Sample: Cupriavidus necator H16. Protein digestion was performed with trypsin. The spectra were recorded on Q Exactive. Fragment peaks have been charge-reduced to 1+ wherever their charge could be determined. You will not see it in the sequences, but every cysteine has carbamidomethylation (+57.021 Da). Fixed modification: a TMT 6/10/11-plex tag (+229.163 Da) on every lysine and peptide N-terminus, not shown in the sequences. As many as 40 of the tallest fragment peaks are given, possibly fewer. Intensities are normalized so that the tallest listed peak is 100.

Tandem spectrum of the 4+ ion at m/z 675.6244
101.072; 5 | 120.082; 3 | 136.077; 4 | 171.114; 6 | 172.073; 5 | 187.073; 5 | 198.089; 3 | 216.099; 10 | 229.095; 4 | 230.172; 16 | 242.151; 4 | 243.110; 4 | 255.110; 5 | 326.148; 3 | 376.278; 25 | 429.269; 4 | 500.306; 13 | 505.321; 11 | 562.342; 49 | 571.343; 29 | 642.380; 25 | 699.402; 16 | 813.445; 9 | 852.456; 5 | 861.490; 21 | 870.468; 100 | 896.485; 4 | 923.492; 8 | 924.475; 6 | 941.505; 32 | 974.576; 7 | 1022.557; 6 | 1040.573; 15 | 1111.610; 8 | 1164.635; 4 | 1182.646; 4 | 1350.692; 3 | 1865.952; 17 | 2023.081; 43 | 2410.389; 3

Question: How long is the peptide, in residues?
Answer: A total of 25 residues.

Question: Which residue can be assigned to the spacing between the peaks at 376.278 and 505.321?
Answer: Difference 129.043, in line with glutamate (E) (residue mass 129.043).

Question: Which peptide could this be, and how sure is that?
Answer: GAAAAAGNGAVAALSQSQLGELGEK
Est. probability: 99%
Not ruled out: n/a

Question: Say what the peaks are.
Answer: 101.072 immonium Q; 171.114 AV internal; 172.073 GN internal; 187.073 GE internal; 198.089 SQ-H2O internal; 216.099 SQ internal; 229.095 GNG internal; 230.172 tag ion; 242.151 QL internal; 243.110 AGN internal; 376.278 y1; 429.269 b3; 500.306 b4; 505.321 y2; 562.342 y3; 571.343 b5; 642.380 b6; 699.402 b7; 813.445 b8; 852.456 b9-H2O; 861.490 y6; 870.468 b9; 923.492 b10-H2O; 924.475 b10-NH3; 941.505 b10; 974.576 y7; 1022.557 b11-H2O; 1040.573 b11; 1111.610 b12; 1164.635 b13-H2O; 1182.646 b13

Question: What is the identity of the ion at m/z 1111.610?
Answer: mz=1111.610; ion=b12; description=the first 12 residues (GAAAAAGNGAVA), charge 1+

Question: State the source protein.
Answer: Zn-dependent protease with chaperone function (htpX1, Q0K9K3), residues 175 to 199 (other genes whose proteins hold it: 1).